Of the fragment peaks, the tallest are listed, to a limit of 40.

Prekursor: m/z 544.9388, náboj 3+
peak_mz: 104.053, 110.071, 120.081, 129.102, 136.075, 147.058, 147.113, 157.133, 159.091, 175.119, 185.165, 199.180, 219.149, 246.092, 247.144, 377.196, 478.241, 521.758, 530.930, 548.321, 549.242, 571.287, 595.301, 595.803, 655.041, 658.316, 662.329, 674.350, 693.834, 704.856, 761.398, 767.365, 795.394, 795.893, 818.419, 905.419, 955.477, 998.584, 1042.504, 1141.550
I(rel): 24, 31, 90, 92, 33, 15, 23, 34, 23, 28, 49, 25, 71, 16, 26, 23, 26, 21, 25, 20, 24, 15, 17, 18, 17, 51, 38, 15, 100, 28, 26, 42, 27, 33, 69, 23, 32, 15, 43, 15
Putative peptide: VFAC[+71.0371]VSHGVLGDMAR
Chance of being right: 75%
Close rivals: -
Observed mass: 1631.795 Da
Peak assignments:
| m/z | ion |
|---|---|
| 104.053 | immonium M |
| 110.071 | immonium H |
| 120.081 | immonium F |
| 175.119 | y1 |
| 219.149 | a2 |
| 246.092 | int(AC[+71.0371]) |
| 247.144 | b2 |
| 377.196 | y3 |
| 478.241 | y9²⁺ |
| 521.758 | y10²⁺ |
| 549.242 | y5 |
| 658.316 | y12²⁺ |
| 662.329 | y6 |
| 693.834 | y13²⁺ |
| 761.398 | y7 |
| 767.365 | y14²⁺ |
| 818.419 | y8 |
| 955.477 | y9 |
| 1042.504 | y10 |

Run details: Derived from Akkermansia muciniphila ATCC BAA-835. Sample details: strain: MucT (ATCC BAA-835); material: cells; medium: basal medium; treatment: vehicle control; time: 21 h. The peptides come from proteins digested with trypsin. How were the spectra acquired? On Orbitrap Exploris 480, using HCD.